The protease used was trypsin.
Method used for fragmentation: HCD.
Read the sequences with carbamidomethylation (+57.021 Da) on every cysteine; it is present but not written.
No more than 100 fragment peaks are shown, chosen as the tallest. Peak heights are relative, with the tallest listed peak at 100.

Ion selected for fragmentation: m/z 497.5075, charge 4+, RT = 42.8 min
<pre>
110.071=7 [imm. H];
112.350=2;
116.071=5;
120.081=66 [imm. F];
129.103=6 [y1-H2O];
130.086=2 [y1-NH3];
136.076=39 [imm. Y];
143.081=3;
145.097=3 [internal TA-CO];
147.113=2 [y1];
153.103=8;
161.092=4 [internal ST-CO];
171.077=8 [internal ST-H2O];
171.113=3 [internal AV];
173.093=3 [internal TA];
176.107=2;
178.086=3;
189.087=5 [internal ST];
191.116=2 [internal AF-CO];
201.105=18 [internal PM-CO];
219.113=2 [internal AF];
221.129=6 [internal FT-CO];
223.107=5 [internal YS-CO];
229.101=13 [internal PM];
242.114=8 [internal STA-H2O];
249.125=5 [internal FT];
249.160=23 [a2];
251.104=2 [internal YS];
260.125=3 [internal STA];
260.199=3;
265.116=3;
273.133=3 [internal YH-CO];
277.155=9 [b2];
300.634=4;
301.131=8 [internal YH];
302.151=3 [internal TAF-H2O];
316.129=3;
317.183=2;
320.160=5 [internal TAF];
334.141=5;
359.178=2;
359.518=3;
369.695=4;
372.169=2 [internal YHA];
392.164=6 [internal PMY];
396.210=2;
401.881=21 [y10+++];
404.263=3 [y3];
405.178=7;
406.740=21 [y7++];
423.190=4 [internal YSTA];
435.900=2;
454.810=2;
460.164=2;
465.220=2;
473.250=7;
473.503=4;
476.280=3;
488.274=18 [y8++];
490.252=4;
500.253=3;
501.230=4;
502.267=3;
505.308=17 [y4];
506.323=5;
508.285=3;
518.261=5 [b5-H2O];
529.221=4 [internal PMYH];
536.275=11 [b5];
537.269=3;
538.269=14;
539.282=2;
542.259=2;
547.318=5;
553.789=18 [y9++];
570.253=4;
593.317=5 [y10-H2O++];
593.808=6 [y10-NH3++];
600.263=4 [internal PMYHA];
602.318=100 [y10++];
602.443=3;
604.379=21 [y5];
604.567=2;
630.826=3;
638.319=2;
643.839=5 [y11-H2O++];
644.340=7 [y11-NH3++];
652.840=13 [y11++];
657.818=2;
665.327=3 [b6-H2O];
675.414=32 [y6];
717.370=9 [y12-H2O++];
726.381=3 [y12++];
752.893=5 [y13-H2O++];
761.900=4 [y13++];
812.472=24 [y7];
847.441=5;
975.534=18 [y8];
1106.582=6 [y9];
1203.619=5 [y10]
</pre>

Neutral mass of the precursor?
1986.001 Da, the result of (m/z minus 1.00728) times 4.

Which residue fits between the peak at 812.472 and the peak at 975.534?
The observed gap, 163.062, agrees with the residue mass of tyrosine (Y), 163.063.

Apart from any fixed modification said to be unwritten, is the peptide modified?
None to report.

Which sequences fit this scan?
IYSTAFTPMYHAVTTRK
Match probability: 99%
Other candidates: none close

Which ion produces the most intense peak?
The signal at m/z 602.318 corresponds to y10++, namely the last 10 residues (PMYHAVTTRK), charge 2+.